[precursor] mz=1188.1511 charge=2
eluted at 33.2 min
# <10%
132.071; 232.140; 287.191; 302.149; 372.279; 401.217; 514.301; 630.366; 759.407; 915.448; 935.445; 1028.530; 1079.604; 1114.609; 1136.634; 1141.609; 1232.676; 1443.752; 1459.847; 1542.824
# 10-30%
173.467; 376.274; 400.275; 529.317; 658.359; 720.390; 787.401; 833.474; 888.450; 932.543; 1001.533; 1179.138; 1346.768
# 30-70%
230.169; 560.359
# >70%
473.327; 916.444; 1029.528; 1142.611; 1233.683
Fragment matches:
m/z 376.274: y1 +K[TMT6plex]
m/z 473.327: y2 +P
m/z 560.359: y3 +S
m/z 720.390: y4 +C[Carbamidomethyl]
m/z 833.474: y5 +L
m/z 932.543: y6 +V
m/z 1079.604: y7 +F
m/z 1136.634: y8 +G
m/z 1233.683: y9 +P
m/z 1346.768: y10 +L
m/z 1459.847: y11 +I
m/z 287.191: b1 +[TMT6plex]-G
m/z 400.275: b2 +I
m/z 529.317: b3 +E
m/z 658.359: b4 +E
m/z 787.401: b5 +E
m/z 916.444: b6 +E
m/z 1029.528: b7 +I
m/z 1142.611: b8 +L
m/z 1443.752: b11 +PGF
m/z 1542.824: b12 +V
m/z 372.279: a2
m/z 630.366: a4
m/z 759.407: a5
m/z 888.450: a6
m/z 1001.533: a7
m/z 1179.138: parent-H2O(2+)
m/z 302.149: int. PGF
m/z 401.217: int. PGFV
m/z 514.301: int. PGFVL
m/z 230.169: cleaved tag
Possible sequences:
1. [TMT6plex]-GIEEEEILPGFVLC[Carbamidomethyl]SPK[TMT6plex]	99%
Modifications: a TMT 6/10/11-plex tag on the N-terminus, carbamidomethylation on C14 and a TMT 6/10/11-plex tag on K17; Elemental formula: C102[13C]8H177N21[15N]2O32S; Calculated monoisotopic mass: 2374.2860 Da; Precursor error: +0.7 ppm; Bonds covered: 16 of 16; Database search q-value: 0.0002; Protein match: Elongation factor 1-alpha (CTHT_0042620, G0SAK6); Location: 586-602; Organism: Chaetomium thermophilum; Measured neutral mass: 2374.288 Da

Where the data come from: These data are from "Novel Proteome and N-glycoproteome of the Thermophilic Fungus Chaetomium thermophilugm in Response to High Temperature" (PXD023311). The sample was prepared from Thermochaetoides thermophila. Sample details: strain: CGMCC 3.17990; material: mycelium; medium: CCM medium; time: 3 days growth; temperature: 30, 50 and 55 °C mixed in one TMT set; fraction: 15. Peptides were generated by digestion with trypsin. The fragmentation method was HCD, and the measurements were made on Q Exactive Plus.